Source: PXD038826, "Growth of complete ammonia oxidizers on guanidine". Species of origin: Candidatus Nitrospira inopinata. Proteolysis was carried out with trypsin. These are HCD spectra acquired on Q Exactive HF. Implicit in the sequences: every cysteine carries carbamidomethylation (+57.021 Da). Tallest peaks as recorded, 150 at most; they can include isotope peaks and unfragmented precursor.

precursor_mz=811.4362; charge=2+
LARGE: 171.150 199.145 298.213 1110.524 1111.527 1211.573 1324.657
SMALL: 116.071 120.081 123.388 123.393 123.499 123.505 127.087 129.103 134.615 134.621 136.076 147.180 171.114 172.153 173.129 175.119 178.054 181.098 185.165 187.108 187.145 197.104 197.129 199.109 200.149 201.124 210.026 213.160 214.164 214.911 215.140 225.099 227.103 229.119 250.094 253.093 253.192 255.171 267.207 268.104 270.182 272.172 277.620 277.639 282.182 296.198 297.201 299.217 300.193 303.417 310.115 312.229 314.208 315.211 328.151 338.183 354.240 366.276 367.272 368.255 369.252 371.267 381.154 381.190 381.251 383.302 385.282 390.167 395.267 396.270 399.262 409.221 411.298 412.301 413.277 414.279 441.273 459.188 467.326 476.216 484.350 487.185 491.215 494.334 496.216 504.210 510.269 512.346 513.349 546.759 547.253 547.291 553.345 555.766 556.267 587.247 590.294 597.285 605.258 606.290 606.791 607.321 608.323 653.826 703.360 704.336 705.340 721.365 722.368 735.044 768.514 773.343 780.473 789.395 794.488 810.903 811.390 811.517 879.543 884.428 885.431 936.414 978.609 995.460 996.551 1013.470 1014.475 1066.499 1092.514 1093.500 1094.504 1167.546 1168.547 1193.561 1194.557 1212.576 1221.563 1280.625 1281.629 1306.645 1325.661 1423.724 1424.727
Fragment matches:
175.12  y1 +R
338.18  y2 +Y
409.22  y3 +A
510.27  y4 +T
607.32  y5 +P
721.37  y6 +N
884.43  y7 +Y
1013.47  y8 +E
1110.52  y9 +P
555.77  y9++
1211.57  y10 +T
606.29  y10++
1324.66  y11 +I
1423.72  y12 +V
199.15  b2 +VV
298.21  b3 +V
411.30  b4 +I
512.35  b5 +T
590.29  y5-NH3
703.36  y6-H2O
704.34  y6-NH3
995.46  y8-H2O
1092.51  y9-H2O
1093.50  y9-NH3
546.76  y9-H2O++
547.25  y9-NH3++
1193.56  y10-H2O
597.29  y10-H2O++
1306.65  y11-H2O
653.83  y11-H2O++
494.33  b5-H2O
171.15  a2
383.30  a4
484.35  a5
171.11  int TP-CO
181.10  int TP-H2O
185.17  int VI-CO
187.15  int IT-CO
197.13  int IT-H2O
199.11  int TP
213.16  int VI
215.14  int IT
227.10  int PE
296.20  int VIT-H2O
312.23  int VVI
314.21  int VIT
328.15  int TPE
390.17  int PEY
413.28  int VVIT
476.22  int YNPT
491.22  int TPEY
504.21  int PEYN
136.08  Y immonium
172.15  a2 iso1
200.15  b2 iso1
214.16  int VI iso1
297.20  int VIT-H2O iso1
299.22  b3 iso1
315.21  int VIT iso1
412.30  b4 iso1
414.28  int VVIT iso1
513.35  b5 iso1
556.27  y9++ iso1
606.79  y10++ iso1
608.32  y5 iso1
705.34  y6-NH3 iso1
722.37  y6 iso1
885.43  y7 iso1
1014.48  y8 iso1
1094.50  y9-NH3 iso1
1111.53  y9 iso1
1194.56  y10-H2O iso1
1212.58  y10 iso1
1325.66  y11 iso1
1424.73  y12 iso1
Best hit: VVVITPEYNPTAYR (99%)
Error: +4.1 ppm; Protein: Nitrite oxidoreductase, alpha subunit (nxrA, A0A0S4KRS1); Organism: Candidatus Nitrospira; Measured neutral mass: 1620.858 Da; Residues whose order the peaks leave open: none